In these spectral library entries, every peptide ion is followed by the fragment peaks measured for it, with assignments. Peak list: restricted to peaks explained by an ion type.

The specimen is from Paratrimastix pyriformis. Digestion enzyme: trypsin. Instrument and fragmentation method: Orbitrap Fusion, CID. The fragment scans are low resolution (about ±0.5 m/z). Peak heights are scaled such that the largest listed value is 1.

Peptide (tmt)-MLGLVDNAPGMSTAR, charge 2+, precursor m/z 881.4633
333.33  0.06 [a1]
361.25  0.18 [b1]
446.28  0.05 [a2]
474.32  0.19 [b2]
531.29  0.22 [b3]
616.43  0.09 [a4 or y12^2]
622.38  0.04 [y6]
644.42  0.33 [b4]
645.48  0.03 [b4 iso1]
702.24  0.06 [y7-17]
715.46  0.04 [a5]
719.37  0.34 [y7]
720.51  0.03 [y7 iso1]
743.52  0.28 [b5]
790.37  0.14 [y8]
858.55  0.89 [b6]
859.71  0.08 [b6 iso1]
872.72  0.40 [p-18^2]
887.43  0.05 [y9-17]
904.59  1.00 [y9]
972.55  0.19 [b7]
1019.61  0.34 [y10]
1043.91  0.59 [b8]
1118.60  0.28 [y11]
1119.49  0.03 [y11 iso1]
1197.87  0.03 [b10]
1231.76  0.09 [y12]
1288.77  0.42 [y13]
1289.69  0.06 [y13 iso1]
1328.85  0.04 [b11]
1401.88  0.28 [y14]
1402.93  0.05 [y14 iso1]
1588.01  0.04 [b14]
Estimated probability: 99%

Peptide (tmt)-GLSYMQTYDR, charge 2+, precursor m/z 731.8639
273.23  0.06 [y2-17]
287.28  0.12 [b1]
372.41  0.11 [a2]
400.43  0.15 [b2]
436.24  0.07 [y3-17]
487.34  0.15 [b3]
537.29  0.08 [y4-17]
554.26  0.06 [y4]
632.38  0.06 [b4-18]
650.29  0.33 [b4]
682.27  0.10 [y5]
722.93  0.84 [p-18^2]
781.46  0.29 [b5]
813.39  0.15 [y6]
909.43  0.39 [b6]
976.51  0.15 [y7]
992.53  0.09 [b7-18]
1010.54  0.26 [b7]
1063.55  0.36 [y8]
1173.78  0.06 [b8]
1288.77  1.00 [b9]
Estimated probability: 99%

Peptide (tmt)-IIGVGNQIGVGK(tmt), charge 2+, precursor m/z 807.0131
315.35  0.39 [a1]
343.27  0.64 [b1]
376.36  0.69 [y1]
428.39  0.45 [a2]
433.24  0.80 [y2]
434.21  0.23 [y2 iso1]
456.36  0.60 [b2]
457.24  0.23 [b2 iso1]
513.35  0.62 [b3]
584.42  0.22 [a4]
589.33  1.00 [y4]
590.34  0.48 [y4 iso1]
612.36  0.48 [b4]
652.33  0.26 [b5-17]
702.48  0.37 [y5]
911.62  0.33 [b7]
1001.54  0.47 [y8]
1024.69  0.42 [b8]
1157.74  0.62 [y10]
1180.87  0.22 [b10]
1237.75  0.21 [b11]
1270.92  0.32 [y11]
Estimated probability: 99%

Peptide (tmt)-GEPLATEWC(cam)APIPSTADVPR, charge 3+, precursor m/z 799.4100
272.22  0.12 [y2]
421.78  0.22 [y8^2]
526.76  0.26 [y10^2]
557.39  0.20 [y5]
562.32  0.18 [y11^2]
637.39  0.11 [b9^2]
658.38  0.05 [y6]
672.76  0.27 [b10^2]
697.44  0.11 [b5]
721.53  0.17 [b11^2]
777.96  0.42 [b12^2]
824.56  0.04 [y8-18]
825.49  0.04 [y8-17]
842.51  1.00 [y8]
927.51  0.29 [b7]
947.09  0.05 [b16-18^2]
1052.68  0.62 [y10]
1053.80  0.12 [y10 iso1]
1063.14  0.29 [b18^2]
1113.71  0.10 [b8]
1123.80  0.18 [y11]
1273.74  0.13 [b9]
1344.79  0.38 [b10]
1345.67  0.05 [b10 iso1]
1555.02  0.20 [b12]
Estimated probability: 99%

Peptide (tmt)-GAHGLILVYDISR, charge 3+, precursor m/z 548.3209
248.19  0.06 [b3^2]
276.76  0.12 [b4^2]
333.34  0.47 [b5^2]
389.82  1.00 [b6^2]
446.35  0.91 [b7^2]
490.28  0.15 [y4]
495.80  0.56 [b8^2]
534.36  0.03 [b4-18]
577.58  0.03 [b9^2]
634.84  0.09 [b10^2 or y11-17^2]
653.32  0.49 [y5]
654.41  0.03 [y5 iso1]
665.30  0.09 [b5]
666.28  0.03 [b5 iso1]
691.57  0.03 [b11^2]
752.46  0.54 [y6]
778.48  0.04 [b6]
865.61  0.45 [y7]
978.61  0.09 [y8]
Estimated probability: 99%

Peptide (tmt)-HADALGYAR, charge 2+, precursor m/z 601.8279
397.77  0.17 [b6^2]
466.24  0.07 [y4]
553.24  1.00 [b3]
592.81  0.43 [p-18^2]
650.35  0.96 [y6]
651.37  0.09 [y6 iso1]
737.31  0.06 [b5]
765.40  0.12 [y7]
794.42  0.19 [b6]
836.35  0.20 [y8]
957.53  0.14 [b7]
1028.54  0.13 [b8]
Estimated probability: 99%